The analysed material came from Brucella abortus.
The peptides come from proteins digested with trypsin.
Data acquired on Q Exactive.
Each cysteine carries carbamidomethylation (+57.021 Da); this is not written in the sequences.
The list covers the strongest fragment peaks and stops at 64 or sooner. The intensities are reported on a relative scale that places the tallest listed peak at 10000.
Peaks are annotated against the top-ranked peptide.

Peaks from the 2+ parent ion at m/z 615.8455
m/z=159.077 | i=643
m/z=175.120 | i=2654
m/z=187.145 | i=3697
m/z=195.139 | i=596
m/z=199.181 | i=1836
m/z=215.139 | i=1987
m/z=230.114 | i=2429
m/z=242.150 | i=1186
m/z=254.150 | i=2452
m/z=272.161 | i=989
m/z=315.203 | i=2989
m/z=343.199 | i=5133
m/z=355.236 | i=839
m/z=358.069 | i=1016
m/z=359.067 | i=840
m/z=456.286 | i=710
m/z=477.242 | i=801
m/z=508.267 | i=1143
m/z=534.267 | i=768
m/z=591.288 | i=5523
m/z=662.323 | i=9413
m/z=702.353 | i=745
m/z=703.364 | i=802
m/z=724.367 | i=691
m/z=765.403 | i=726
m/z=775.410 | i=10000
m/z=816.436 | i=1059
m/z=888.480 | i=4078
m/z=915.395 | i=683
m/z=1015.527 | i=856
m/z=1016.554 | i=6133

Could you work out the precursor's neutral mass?
Evaluating 2 × (m/z − 1.00728) gives 1229.676 Da.

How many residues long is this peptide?
Its length is 13 residues.

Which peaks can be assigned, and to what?
175.12  y1 +R
477.24  y4 +QSS
534.27  y5 +G
591.29  y6 +G
662.32  y7 +A
775.41  y8 +I
888.48  y9 +I
1016.55  y11 +GA
215.14  b2 +IT
272.16  b3 +G
343.20  b4 +A
456.29  b5 +I
254.15  b3-H2O
187.15  a2
315.20  a4
159.08  int. TG
230.11  int. TGA
242.15  int. GAI
355.24  int. GAII

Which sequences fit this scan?
ITGAIIAGGQSSR (confidence 99%)